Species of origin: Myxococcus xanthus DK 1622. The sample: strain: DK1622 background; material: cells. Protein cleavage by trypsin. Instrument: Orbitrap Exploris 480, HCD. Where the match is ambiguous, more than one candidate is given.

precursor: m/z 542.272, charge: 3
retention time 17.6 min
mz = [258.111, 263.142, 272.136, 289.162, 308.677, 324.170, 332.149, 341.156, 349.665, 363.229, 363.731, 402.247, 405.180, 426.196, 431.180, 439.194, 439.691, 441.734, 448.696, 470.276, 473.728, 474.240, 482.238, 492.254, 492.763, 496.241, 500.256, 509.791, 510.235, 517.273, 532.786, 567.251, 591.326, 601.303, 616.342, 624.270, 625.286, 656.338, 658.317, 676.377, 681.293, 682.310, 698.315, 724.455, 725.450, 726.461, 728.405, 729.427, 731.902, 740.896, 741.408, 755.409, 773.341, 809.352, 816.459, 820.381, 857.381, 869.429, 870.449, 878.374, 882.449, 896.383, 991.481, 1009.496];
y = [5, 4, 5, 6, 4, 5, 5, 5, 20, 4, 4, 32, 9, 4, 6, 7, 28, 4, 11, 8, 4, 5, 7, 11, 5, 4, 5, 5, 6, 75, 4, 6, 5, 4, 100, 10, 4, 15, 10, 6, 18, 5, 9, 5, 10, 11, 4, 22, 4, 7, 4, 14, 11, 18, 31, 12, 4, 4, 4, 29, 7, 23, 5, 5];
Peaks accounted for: y2 289.162, y3 402.247, y4 517.273, y5 616.342, y5++ 308.677, y6 729.427, y7 816.459, b3 324.170, b4 439.194, b5 510.235, b6 567.251, b7 624.270, b8 681.293, b8++ 341.156, b9 809.352, b9++ 405.180, b10 896.383, b10++ 448.696, y2-NH3 272.136, y4-NH3 500.256, y9-NH3++ 492.763, b8-H2O++ 332.149, b10-H2O 878.374, b10-H2O++ 439.691, b11-H2O++ 496.241, a5 482.238
Proposed peptides:
1. SVHDAGGGQSLVDLNR: near certain, 99%
Elemental formula: C66H109N23O25
Monoisotopic mass: 1623.7965 Da
Matched intensity: 65%
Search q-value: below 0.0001
Protein: Aspartyl/glutamyl-tRNA(Asn/Gln) amidotransferase subunit B (gatB, Q1DCA2)
Species: Myxococcus xanthus
Precursor neutral mass: 1623.794 Da
Order not shown by the fragments: S1-H3, N15-R16